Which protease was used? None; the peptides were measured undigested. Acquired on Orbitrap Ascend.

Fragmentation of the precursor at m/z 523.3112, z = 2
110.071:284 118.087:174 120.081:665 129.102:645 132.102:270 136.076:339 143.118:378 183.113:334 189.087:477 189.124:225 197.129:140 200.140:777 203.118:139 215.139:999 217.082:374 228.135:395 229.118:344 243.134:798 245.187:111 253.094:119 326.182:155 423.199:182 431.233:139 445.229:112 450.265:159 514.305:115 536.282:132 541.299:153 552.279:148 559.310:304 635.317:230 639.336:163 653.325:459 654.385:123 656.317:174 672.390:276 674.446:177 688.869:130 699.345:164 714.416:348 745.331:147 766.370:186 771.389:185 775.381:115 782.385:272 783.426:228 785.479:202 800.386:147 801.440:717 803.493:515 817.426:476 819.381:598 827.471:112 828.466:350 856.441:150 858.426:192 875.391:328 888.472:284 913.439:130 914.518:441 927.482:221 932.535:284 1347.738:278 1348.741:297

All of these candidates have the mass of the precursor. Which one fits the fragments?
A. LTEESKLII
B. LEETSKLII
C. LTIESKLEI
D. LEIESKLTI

Choice B (LEETSKLII). b and y ion matches: 6 for A, 8 for B, 6 for C and 5 for D.

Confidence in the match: 99%
Ion assignments:
y1	132.102
a2	215.139
b2	243.134
y2	245.187
precursor-H2O++	514.305
y6	674.446
b7-H2O	783.426
y7-H2O	785.479
b7	801.440
y7	803.493
b8	914.518
y8	932.535